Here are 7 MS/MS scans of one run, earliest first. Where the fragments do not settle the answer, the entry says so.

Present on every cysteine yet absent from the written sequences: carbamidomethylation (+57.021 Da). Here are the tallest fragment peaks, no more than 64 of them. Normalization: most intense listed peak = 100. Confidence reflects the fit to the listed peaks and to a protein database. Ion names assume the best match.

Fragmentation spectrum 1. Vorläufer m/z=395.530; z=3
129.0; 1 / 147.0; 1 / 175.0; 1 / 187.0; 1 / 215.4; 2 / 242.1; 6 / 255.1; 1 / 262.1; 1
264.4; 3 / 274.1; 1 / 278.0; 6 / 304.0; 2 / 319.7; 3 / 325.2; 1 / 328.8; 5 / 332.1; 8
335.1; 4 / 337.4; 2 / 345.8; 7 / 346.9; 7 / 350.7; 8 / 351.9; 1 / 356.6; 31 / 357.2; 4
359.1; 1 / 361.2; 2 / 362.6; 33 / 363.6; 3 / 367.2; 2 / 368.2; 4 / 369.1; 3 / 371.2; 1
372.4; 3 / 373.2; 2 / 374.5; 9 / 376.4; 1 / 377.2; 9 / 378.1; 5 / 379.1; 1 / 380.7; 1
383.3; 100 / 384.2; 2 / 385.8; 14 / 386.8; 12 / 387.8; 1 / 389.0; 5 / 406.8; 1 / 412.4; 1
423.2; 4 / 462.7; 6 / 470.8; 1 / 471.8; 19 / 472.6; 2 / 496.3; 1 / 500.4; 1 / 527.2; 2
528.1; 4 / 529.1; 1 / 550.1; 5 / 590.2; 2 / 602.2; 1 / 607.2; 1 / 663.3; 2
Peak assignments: 471.8 [y8 2+] | 242.1 [b2 +KL] | 328.8 [b6 2+] | 374.5 [y7-H3PO4 2+] | 362.6 [precursor-H3PO4 3+]
Peptide: KLPTSES[Phospho]SVR selected as M+1 (confidence 0.40) or KLPTS[Phospho]ESSVR selected as M+1 (confidence 0.15) or KLPT[Phospho]SESSVR selected as M+1 (confidence 0.05)

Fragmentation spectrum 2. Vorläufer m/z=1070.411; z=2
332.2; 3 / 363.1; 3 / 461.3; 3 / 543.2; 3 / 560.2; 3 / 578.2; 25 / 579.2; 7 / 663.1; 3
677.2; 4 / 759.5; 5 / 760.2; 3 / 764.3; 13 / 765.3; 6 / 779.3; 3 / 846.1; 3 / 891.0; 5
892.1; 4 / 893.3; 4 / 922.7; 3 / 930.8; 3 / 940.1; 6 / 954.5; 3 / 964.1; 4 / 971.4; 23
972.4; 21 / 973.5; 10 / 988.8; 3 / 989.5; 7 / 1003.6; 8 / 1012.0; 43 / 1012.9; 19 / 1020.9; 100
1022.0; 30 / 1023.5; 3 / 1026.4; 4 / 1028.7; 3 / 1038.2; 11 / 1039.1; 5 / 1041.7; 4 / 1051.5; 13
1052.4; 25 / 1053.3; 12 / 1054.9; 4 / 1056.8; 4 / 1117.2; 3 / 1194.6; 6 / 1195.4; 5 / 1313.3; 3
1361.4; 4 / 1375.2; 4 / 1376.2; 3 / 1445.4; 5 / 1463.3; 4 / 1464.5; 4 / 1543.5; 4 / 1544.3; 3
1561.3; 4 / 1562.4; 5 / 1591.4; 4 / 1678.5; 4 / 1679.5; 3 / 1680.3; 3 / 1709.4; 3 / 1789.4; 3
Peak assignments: 363.1 [y3 +TDK] | 578.2 [y5 +SQ] | 677.2 [y6 +V] | 764.3 [y7 +S] | 893.3 [y8 +E] | 1194.6 [y11 +GDE] | 1361.4 [y12 +S[Phospho]] | 1591.4 [y14 +DD] | 332.2 [b3 +M[Oxidation]LA] | 461.3 [b4 +E] | 663.1 [b6 +SD] | 1117.2 [b10] | 1375.2 [b12 +EE] | 1561.3 [b14 +SV] | 891.0 [y17-H3PO4 2+] | 760.2 [b7-H2O] | 1463.3 [b14-H3PO4] | 1543.5 [b14-H2O] | 1020.9 [precursor-H3PO4 2+] | 579.2 [y5 13C] | 765.3 [y7 13C] | 1195.4 [y11 13C] | 1376.2 [b12 13C] | 1464.5 [b14-H3PO4 13C] | 1544.3 [b14-H2O 13C]
Peptide: M[Oxidation]LAESDDS[Phospho]GDEESVSQTDK selected as M+1 (confidence 0.98)

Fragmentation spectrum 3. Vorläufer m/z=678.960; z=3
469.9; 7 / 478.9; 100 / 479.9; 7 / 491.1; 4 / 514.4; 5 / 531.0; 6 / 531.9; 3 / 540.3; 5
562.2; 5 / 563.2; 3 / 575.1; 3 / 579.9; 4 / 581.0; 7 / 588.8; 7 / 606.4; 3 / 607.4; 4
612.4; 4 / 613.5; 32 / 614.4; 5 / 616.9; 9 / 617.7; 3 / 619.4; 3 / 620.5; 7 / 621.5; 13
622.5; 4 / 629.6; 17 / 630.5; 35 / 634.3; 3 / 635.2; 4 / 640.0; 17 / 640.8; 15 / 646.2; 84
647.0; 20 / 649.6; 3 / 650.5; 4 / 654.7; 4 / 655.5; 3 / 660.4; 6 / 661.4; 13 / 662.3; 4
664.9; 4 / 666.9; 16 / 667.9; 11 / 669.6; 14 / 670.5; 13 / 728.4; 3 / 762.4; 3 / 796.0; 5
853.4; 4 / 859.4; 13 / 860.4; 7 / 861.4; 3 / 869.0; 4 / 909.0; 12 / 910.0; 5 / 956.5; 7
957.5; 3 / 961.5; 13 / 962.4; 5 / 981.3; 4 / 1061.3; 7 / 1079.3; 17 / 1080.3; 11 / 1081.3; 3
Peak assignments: 562.2 [y6] | 762.4 [y8 +SL] | 859.4 [y9 +P] | 956.5 [y10 +P] | 478.9 [y10 2+] | 853.4 [y17 2+] | 961.5 [y19 2+ +SE] | 1079.3 [b10] | 981.3 [b10-H3PO4] | 909.0 [y18-H2O 2+ or b18 2+] | 646.2 [precursor-H3PO4 3+] | 957.5 [y10 13C] | 1080.3 [b10 13C]
Peptide: ISEDSN[Deamidated]HGS[Phospho]APPSLASDAAK (confidence 0.45)

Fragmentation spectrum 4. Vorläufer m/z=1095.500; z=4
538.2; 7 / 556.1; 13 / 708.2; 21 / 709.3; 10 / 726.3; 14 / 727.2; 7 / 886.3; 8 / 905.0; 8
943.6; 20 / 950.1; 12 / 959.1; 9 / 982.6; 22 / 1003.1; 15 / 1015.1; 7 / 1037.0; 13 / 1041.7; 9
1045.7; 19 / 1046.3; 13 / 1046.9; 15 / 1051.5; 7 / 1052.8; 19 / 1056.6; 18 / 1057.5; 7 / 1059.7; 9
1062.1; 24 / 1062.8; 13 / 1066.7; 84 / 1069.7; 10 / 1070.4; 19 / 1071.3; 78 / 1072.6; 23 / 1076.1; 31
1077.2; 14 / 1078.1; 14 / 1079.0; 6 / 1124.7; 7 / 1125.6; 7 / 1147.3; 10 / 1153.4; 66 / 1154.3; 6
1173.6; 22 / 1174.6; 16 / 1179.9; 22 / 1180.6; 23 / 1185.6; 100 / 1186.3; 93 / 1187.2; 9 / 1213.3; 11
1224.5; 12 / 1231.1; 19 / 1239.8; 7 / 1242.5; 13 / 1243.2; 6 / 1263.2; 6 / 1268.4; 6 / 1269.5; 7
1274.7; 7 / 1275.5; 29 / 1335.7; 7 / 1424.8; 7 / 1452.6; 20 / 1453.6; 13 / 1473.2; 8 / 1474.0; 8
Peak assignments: 886.3 [y8] | 1242.5 [y11 +VQE] | 1452.6 [y13 +PI] | 1173.6 [y21 2+] | 1473.2 [y26 2+] | 1078.1 [y29 3+ +GTK] | 1153.4 [y31 3+ +PE] | 1185.6 [y32 3+ +P] | 556.1 [b5] | 1147.3 [b10] | 1046.3 [b28 3+] | 1124.7 [y21-H3PO4 2+] | 538.2 [b5-H2O] | 726.3 [b7-H3PO4] | 1056.6 [b19-H2O 2+] | 1071.3 [precursor-H3PO4 4+] | 727.2 [b7-H3PO4 13C] | 1453.6 [y13 13C]
Peptide: TPEDIST[Phospho]PPEGTKPCLQTPVTSERGS[Phospho]PIVQEPEEASEPK selected as M+1 (confidence 0.20) or TPEDIS[Phospho]TPPEGTKPCLQTPVTSERGS[Phospho]PIVQEPEEASEPK selected as M+1 (confidence 0.20) or T[Phospho]PEDISTPPEGTKPCLQTPVTSERGS[Phospho]PIVQEPEEASEPK selected as M+1 (confidence 0.15) or TPEDIST[Phospho]PPEGTKPCLQTPVTS[Phospho]ERGSPIVQEPEEASEPK selected as M+1 (confidence 0.05)

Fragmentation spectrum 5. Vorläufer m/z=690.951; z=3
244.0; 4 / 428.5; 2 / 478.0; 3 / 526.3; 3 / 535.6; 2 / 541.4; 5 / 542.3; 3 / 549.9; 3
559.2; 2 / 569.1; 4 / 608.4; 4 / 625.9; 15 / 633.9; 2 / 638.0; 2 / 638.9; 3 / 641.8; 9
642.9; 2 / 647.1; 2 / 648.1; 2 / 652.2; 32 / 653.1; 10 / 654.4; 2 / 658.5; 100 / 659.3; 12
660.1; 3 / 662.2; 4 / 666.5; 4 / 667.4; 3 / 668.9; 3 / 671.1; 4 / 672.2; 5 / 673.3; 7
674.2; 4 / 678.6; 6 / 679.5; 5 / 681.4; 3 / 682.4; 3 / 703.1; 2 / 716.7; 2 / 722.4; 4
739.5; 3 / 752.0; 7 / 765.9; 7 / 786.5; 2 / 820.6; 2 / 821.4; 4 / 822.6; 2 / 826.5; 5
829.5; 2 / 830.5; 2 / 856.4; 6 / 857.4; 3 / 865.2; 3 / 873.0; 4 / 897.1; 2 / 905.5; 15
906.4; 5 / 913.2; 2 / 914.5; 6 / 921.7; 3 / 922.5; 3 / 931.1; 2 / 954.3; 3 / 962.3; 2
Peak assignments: 569.1 [y5] | 541.4 [b5] | 856.4 [b8 +SEV] | 905.5 [b16-H2O 2+] | 658.5 [precursor-H3PO4 3+] | 857.4 [b8 13C]
Peptide: VEQALSEVAS[Phospho]S[Phospho]LQS[Phospho]SAPK (confidence 0.45) or VEQALSEVAS[Phospho]S[Phospho]LQSS[Phospho]APK (confidence 0.30)

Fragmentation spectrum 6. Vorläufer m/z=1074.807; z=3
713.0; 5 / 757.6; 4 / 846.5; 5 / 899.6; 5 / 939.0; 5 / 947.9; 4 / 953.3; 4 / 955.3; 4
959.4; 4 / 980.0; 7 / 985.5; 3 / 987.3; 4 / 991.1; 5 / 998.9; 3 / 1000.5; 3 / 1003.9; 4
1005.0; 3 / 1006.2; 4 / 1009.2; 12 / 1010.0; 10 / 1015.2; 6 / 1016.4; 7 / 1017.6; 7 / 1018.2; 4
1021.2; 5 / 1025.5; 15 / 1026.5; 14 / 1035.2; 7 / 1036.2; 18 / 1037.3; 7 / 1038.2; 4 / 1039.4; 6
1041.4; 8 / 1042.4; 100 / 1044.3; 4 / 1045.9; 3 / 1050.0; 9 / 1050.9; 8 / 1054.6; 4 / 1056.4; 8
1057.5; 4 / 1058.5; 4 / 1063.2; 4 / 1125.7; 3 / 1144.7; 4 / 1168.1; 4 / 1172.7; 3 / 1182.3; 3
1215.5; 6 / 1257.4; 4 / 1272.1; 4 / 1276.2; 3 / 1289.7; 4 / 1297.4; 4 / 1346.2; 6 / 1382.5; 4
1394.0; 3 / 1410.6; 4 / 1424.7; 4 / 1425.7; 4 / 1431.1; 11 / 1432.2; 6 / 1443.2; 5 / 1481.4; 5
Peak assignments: 757.6 [y6] | 1424.7 [y12] | 1025.5 [b9] | 1050.0 [y18-H3PO4 2+] | 991.1 [b18-H3PO4 2+] | 1425.7 [y12 13C]
Peptide: SVVNS[Phospho]PHHSTQS[Phospho]DTCPLAQEEILEINR selected as M+1 (confidence 0.15) or S[Phospho]VVNS[Phospho]PHHSTQSDTCPLAQEEILEINR selected as M+1 (confidence 0.15) or SVVNS[Phospho]PHHS[Phospho]TQSDTCPLAQEEILEINR selected as M+1 (confidence 0.10) or SVVNS[Phospho]PHHST[Phospho]QSDTCPLAQEEILEINR selected as M+1 (confidence 0.10)

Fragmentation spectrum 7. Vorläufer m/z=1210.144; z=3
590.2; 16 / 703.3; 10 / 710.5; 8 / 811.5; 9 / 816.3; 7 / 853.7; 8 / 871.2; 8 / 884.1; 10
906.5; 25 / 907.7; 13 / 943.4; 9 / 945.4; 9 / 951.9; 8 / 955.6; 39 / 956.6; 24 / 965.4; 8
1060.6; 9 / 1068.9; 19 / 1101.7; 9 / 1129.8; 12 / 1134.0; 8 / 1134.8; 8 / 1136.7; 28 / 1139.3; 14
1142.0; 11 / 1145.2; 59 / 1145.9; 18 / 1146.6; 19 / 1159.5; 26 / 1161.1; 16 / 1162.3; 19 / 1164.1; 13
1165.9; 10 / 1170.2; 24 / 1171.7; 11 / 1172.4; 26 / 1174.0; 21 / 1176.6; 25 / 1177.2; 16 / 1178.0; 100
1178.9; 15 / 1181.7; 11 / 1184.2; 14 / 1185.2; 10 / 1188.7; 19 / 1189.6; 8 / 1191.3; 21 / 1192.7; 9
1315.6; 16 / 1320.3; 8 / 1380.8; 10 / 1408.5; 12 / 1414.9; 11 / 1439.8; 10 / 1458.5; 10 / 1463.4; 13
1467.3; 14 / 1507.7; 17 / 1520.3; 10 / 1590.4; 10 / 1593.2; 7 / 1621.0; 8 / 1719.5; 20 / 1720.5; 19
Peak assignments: 590.2 [y6] | 703.3 [y7 +L] | 816.3 [y8 +I] | 945.4 [y9 +E] | 1060.6 [y10 +D] | 955.6 [y17 2+] | 1101.7 [y19 2+ +YE] | 1184.2 [b11] | 1590.4 [b15] | 1719.5 [b16 +E] | 965.4 [b18 2+ +PI] | 1164.1 [b21 2+ +S[Phospho]DD] | 1463.4 [b26 2+] | 1520.3 [b27 2+ +L] | 871.2 [b8-H2O] | 811.5 [b16-H3PO4 2+] | 1185.2 [b11 13C] | 1720.5 [b16 13C]
Peptide: LDDAHS[Phospho]LGS[Phospho]GAGEGYEPIS[Phospho]DDELDEILAGDAEK (confidence 0.65)

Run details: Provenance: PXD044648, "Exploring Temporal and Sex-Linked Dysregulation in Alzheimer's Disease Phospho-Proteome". The material is from Mus musculus. The digest was prepared with trypsin. Instrument: LTQ Orbitrap Elite (fragmentation by CID). Fragment tolerance: 0.5 m/z.